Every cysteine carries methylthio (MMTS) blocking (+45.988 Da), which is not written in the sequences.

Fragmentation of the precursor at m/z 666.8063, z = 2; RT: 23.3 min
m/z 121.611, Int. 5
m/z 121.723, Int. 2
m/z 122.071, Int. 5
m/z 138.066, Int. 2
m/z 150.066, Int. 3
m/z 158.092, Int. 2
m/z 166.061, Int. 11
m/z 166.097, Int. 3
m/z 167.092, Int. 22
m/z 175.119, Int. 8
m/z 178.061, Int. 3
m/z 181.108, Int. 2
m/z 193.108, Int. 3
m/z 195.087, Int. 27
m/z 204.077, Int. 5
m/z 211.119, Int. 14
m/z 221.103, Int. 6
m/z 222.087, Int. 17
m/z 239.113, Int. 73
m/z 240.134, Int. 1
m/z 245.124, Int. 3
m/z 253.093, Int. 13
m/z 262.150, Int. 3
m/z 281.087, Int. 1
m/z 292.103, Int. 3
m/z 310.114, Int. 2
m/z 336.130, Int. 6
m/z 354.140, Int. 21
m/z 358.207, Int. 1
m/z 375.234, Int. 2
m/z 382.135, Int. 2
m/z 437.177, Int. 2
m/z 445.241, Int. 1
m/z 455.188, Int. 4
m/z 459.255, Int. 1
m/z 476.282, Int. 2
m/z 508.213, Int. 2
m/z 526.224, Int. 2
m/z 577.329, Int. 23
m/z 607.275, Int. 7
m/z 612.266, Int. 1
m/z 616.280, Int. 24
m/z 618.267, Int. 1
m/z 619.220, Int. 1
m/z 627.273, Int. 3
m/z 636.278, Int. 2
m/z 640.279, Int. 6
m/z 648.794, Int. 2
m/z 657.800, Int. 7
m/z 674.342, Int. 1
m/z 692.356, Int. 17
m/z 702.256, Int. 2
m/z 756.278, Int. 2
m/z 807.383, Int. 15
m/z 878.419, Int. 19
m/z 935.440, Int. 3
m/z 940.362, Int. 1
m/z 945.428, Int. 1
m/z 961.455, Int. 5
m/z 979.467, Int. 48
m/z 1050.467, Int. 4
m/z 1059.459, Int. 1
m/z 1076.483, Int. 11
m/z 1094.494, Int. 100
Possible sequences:
- THDTADDTTLSR, 99%
Formula: C52H85N17O24
Precursor error: +2.0 ppm
Matched intensity: 75%
Bonds covered: 11 of 11
Protein's organism: Marchantia polymorpha
Precursor neutral mass: 1331.598 Da
Peak annotations: y1 = 175.119; y2 = 262.150; y3 = 375.234; y4 = 476.282; y5 = 577.329; y6 = 692.356; y7 = 807.383; y8 = 878.419; y9 = 979.467; y10 = 1094.494; y11^2+ = 616.280; b2 = 239.113; b3 = 354.140; b4 = 455.188; b5 = 526.224; b7 = 756.278; y1-NH3 = 158.092; y2-NH3 = 245.124; y3-NH3 = 358.207; y4-NH3 = 459.255; y6-H2O = 674.342; y9-H2O = 961.455; y10-H2O = 1076.483; y11-H2O^2+ = 607.275; b2-H2O = 221.103; b3-H2O = 336.130; b4-H2O = 437.177; b5-H2O = 508.213; b9-H2O = 940.362; a2 = 211.119; precursor-H2O^2+ = 657.800; internal HD = 253.093

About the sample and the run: The material is from Marchantia polymorpha. Protein digestion was performed with trypsin. Note that the data were acquired on Orbitrap Exploris 480 with HCD fragmentation.